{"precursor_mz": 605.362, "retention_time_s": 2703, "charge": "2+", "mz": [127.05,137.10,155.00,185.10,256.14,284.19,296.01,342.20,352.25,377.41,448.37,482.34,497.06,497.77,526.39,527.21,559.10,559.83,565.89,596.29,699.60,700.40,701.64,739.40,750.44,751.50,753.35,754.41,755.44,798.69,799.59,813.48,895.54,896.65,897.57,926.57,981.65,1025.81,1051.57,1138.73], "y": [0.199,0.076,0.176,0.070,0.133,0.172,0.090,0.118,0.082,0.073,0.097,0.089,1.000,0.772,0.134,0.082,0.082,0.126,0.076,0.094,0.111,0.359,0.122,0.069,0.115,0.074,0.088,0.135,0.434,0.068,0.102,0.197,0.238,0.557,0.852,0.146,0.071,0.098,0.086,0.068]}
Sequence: LAVLITNSNVR[Label:13C(6)15N(4)] - 85%; another sequence or form - 15%
Share of listed intensity explained: 16%
Bonds covered: 2 of 10
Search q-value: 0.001
Order taken from the database: L1-L4, T6-R11
Fragment assignments: 700.40 (y6+), 813.48 (y7+), 284.19 (y2+ or b3+), 926.57 (y8+ or b9+), 256.14 (a3+), 1025.81 (y9+ or b10+), 596.29 (prec-H2O++)

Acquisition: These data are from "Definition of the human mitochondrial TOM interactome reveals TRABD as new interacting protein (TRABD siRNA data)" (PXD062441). Sample source (organism): Homo sapiens. Proteins were digested with trypsin. The measurements used Orbitrap Ascend as the mass spectrometer and HCD for fragmentation. Fragments were measured at unit resolution, so match them within 0.5 m/z.